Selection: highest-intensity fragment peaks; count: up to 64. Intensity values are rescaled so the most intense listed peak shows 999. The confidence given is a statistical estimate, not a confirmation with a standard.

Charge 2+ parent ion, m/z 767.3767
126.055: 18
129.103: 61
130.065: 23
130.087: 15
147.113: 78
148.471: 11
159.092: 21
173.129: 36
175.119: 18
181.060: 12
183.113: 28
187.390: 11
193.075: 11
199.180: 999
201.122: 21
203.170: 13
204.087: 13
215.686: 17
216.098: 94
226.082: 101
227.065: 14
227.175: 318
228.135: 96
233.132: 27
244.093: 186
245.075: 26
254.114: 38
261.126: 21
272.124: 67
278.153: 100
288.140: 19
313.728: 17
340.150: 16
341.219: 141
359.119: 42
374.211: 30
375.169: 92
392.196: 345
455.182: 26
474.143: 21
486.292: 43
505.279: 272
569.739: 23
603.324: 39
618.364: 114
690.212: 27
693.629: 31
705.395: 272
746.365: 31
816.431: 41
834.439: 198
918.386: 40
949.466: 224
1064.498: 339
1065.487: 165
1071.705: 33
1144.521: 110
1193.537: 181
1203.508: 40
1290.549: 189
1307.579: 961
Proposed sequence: IINEDDESLLNMK, probability 99%
Precursor mass error: -0.2 ppm; Backbone bonds with an ion: 11 of 12; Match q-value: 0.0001; Protein match: Nucleoside transporter 2 (PF3D7_0824400, Q8IB78); Position in protein: 20-32; Precursor neutral mass: 1532.739 Da; Residues the ladder does not order: none
Matched peaks:
126.055: 18 ?
129.103: 61 y1-H2O
130.065: 23 ?
130.087: 15 y1-NH3
147.113: 78 y1
148.471: 11 ?
159.092: 21 ?
173.129: 36 internal SL-CO
175.119: 18 ?
181.060: 12 ?
183.113: 28 internal SL-H2O
187.390: 11 ?
193.075: 11 ?
199.180: 999 a2
201.122: 21 internal SL
203.170: 13 ?
204.087: 13 ?
215.686: 17 ?
216.098: 94 internal NE-CO
226.082: 101 internal NE-H2O
227.065: 14 internal ED-H2O
227.175: 318 b2
228.135: 96 internal IN
233.132: 27 ?
244.093: 186 internal NE
245.075: 26 internal ED
254.114: 38 ?
261.126: 21 y2-NH3
272.124: 67 ?
278.153: 100 y2
288.140: 19 ?
313.728: 17 ?
340.150: 16 ?
341.219: 141 b3
359.119: 42 internal NED
374.211: 30 ?
375.169: 92 y3-NH3
392.196: 345 y3
455.182: 26 ?
474.143: 21 ?
486.292: 43 ?
505.279: 272 y4
569.739: 23 ?
603.324: 39 ?
618.364: 114 y5
690.212: 27 ?
693.629: 31 ?
705.395: 272 y6
746.365: 31 ?
816.431: 41 y7-H2O
834.439: 198 y7
918.386: 40 ?
949.466: 224 y8
1064.498: 339 y9
1065.487: 165 ?
1071.705: 33 ?
1144.521: 110 ?
1193.537: 181 y10
1203.508: 40 ?
1290.549: 189 y11-NH3
1307.579: 961 y11

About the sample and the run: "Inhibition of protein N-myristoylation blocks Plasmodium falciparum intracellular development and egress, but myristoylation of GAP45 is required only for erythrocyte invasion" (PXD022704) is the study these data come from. The analysed material came from Plasmodium falciparum 3D7. Experimental condition: strain: 3D7; material: schizont-stage parasites (saponin-lysed infected erythrocytes); treatment: vehicle (DMSO); time: 11 hours labelling, 34 to 45 hours post-invasion; medium: RPMI 1640 with Albumax II; extract: YnMyr-labelled proteins, neutravidin enriched. Enzymatic digestion was performed using trypsin. Acquired on Q Exactive.